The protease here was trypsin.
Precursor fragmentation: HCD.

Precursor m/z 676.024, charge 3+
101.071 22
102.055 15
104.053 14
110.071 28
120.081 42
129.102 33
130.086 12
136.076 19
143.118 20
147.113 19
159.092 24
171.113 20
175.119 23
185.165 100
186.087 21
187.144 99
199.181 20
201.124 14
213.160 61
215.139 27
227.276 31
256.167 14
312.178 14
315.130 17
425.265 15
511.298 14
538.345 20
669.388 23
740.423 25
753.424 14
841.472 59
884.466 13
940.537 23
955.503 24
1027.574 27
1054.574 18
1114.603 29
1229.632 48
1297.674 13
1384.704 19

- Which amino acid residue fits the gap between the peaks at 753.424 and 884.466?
  The separation is 131.042, consistent with methionine (M) at residue mass 131.040.

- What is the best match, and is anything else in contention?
  * TLGQEISGWVAMLEHNLK, 0.90

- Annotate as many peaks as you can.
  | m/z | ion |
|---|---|
| 101.071 | imm. Q |
| 102.055 | imm. E |
| 104.053 | imm. M |
| 110.071 | imm. H |
| 129.102 | y(1)-18 |
| 130.086 | y(1)-17 |
| 147.113 | y(1) |
| 159.092 | imm. W |
| 187.144 | a(2) |
| 215.139 | b(2) |
| 315.130 | int(GQE) |
| 511.298 | y(4) |
| 753.424 | y(6) |
| 884.466 | y(7) |
| 955.503 | y(8) |
| 1054.574 | y(9) |
| 1297.674 | y(11) |
| 1384.704 | y(12) |

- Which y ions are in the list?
  y1, y4, y6, y7, y8, y9, y11 and y12.